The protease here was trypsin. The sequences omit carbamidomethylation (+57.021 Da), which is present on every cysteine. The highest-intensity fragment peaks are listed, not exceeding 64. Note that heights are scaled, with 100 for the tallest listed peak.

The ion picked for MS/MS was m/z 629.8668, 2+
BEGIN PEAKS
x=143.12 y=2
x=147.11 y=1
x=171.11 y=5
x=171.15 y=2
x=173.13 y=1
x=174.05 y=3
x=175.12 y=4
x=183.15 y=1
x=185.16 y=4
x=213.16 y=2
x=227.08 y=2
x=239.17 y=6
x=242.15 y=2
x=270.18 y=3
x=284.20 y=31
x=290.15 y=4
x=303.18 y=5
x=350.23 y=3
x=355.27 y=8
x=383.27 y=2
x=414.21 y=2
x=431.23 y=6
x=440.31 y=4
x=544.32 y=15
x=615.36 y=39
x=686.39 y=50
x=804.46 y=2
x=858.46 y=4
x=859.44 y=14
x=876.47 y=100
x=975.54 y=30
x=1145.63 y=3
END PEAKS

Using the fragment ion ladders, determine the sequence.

With m/z 629.8668 and charge 2+, the precursor has a neutral mass of 1257.719 Da.

y ladder, read from the C-terminal end, beginning with water plus a proton (19.018):
y1 175.12: +156.10 = R
y 303.18: +128.06 = a mass that would fit Q, or A + G
y 431.23: +128.05 = Q
y 544.32: +113.09 = L/I
y 615.36: +71.04 = A
y 686.39: +71.03 = A
y 876.47: +190.08 = W(+3.99)
y 975.54: +99.07 = V
y 1145.63: +170.09 = a mass that would fit A + V, or G + L/I
From the last y ion to the intact peptide (MH+): 113.10 = L/I

Series: b; read from: N-terminus; start: a proton (1.007):
b2 171.11: +170.10 = a mass that would fit A + V, or G + L/I
b3 284.20: +113.09 = L/I
b4 383.27: +99.07 = V

The complement of y 1145.63 lies 57.01 from b 171.11: G

From these steps alone: LGLVW(kyn)AALQ<gap 128.06>R. L = Leu or Ile.

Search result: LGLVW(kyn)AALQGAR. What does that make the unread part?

The gap of 128.06 is GA, calculated 128.059.
The peptide's calculated mass is 1257.719 Da.

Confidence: 0.90
Fragment ions:
175.12  y1+
303.18  y3+
431.23  y4+
544.32  y5+
615.36  y6+
686.39  y7+
876.47  y8+
975.54  y9+
1145.63  y11+
171.11  b2+
284.20  b3+
383.27  b4+
414.21  y4-NH3+
859.44  y8-NH3+
143.12  a2+
355.27  a4+
185.16  int(LV-CO)
213.16  int(LV)
242.15  int(LQ)
270.18  int(GLV)
290.15  int(VW(kyn))